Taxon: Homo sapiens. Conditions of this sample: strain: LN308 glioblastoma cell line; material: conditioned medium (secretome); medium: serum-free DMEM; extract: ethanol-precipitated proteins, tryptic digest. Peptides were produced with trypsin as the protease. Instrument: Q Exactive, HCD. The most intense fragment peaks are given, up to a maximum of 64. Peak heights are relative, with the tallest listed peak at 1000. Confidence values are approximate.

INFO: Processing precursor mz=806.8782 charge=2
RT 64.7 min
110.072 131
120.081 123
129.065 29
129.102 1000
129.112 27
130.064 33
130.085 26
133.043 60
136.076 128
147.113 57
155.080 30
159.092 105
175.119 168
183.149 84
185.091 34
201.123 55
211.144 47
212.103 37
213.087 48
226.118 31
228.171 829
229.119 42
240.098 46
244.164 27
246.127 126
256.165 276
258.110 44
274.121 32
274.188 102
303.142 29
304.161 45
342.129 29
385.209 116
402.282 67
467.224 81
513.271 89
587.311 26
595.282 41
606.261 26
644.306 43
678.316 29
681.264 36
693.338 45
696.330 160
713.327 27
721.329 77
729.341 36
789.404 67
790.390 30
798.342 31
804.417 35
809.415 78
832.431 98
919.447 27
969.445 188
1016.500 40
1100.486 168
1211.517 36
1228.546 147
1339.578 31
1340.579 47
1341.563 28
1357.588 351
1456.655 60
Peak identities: 129.102 is a(1) | 133.043 is Imm-C(cam) | 136.076 is Imm-Y | 175.119 is y(1) | 201.123 is int(VE-CO) | 228.171 is a(2) | 229.119 is int(VE) | 240.098 is int(EQ-H2O) | 246.127 is int(C[+57.0215]I-CO) | 256.165 is b(2) | 258.110 is int(EQ) | 274.121 is int(C[+57.0215]I) | 304.161 is y(2) | 385.209 is b(3) | 467.224 is y(3) | 513.271 is b(4) | 595.282 is y(4) | 606.261 is y(9)-NH3^2 | 644.306 is b(5) | 678.316 is y(5)-H2O | 696.330 is y(5) | 809.415 is y(6) | 969.445 is y(7) | 1100.486 is y(8) | 1211.517 is y(9)-NH3 | 1228.546 is y(9) | 1339.578 is y(10)-H2O | 1340.579 is y(10)-H2O+i | 1357.588 is y(10) | 1456.655 is y(11)
Candidates, best first:
  [+57.0215]-VVEQMC[+57.0215]ITQYER	80%